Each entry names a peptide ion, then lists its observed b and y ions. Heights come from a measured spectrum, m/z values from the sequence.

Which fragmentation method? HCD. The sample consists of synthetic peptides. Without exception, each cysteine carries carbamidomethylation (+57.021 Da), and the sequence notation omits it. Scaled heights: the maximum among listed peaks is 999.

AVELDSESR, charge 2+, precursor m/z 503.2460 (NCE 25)
171.113 549 b2
175.119 10 y1
262.151 100 y2
297.130 30 y5²⁺
300.155 250 b3
391.194 60 y3
413.239 40 b4
418.193 70 y7²⁺
467.727 50 y8²⁺
478.226 180 y4
528.266 20 b5
593.253 440 y5
706.337 470 y6
835.379 999 y7

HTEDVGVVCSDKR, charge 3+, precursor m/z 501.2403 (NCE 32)
152.111 40 y2²⁺
175.119 150 y1
239.114 130 b2
291.630 30 b5²⁺
303.214 519 y2
333.155 200 y5²⁺
382.690 210 y6²⁺
418.241 40 y3
432.224 40 y7²⁺
460.735 60 y8²⁺
483.183 220 b4
505.273 290 y4
510.269 40 y9²⁺
582.252 100 b5
632.304 50 y11²⁺
639.273 819 b6
665.304 999 y5
682.827 70 y12²⁺
738.342 490 b7
764.372 589 y6
837.410 90 b8
863.440 50 y7
920.462 150 y8

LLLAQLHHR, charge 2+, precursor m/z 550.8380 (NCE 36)
175.119 340 y1
227.175 729 b2
312.178 310 y2
340.259 140 b3
345.693 50 y5²⁺
381.212 250 y6²⁺
411.297 30 b4
437.754 240 y7²⁺
449.237 360 y3
494.296 130 y8²⁺
539.355 40 b5
562.321 320 y4
690.379 360 y5
761.417 999 y6
874.501 929 y7
987.585 90 y8

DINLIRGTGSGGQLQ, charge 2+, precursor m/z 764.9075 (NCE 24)
147.076 959 y1
229.118 130 b2
260.160 999 y2
343.161 430 b3
388.219 70 y3
445.241 50 y4
456.245 400 b4
502.262 120 y5
537.289 10 y11²⁺
569.329 130 b5
571.302 60 b12²⁺
589.294 90 y6
635.331 599 b13²⁺
646.315 250 y7
650.852 120 y13²⁺
691.873 579 b14²⁺
725.430 430 b6
782.452 60 b7
804.385 220 y9
883.500 390 b8
940.521 180 b9
960.486 380 y10
1027.553 220 b10
1073.570 220 y11
1084.575 120 b11
1141.596 150 b12
1186.654 80 y12
1269.655 729 b13
1300.697 60 y13
1382.739 450 b14

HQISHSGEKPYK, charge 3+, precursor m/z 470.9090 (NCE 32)
147.113 608 y1
266.125 739 b2
302.154 836 b5²⁺
310.176 228 y2
345.670 239 b6²⁺
379.209 348 b3
404.714 152 y7²⁺
407.229 999 y3
438.702 185 b8²⁺
466.241 467 b4
473.243 152 y8²⁺
502.749 293 b9²⁺
516.759 206 y9²⁺
535.324 239 y4
573.301 174 y10²⁺
603.300 130 b5
637.330 250 y11²⁺
721.388 358 y6
808.420 879 y7
876.396 109 b8
1004.491 130 b9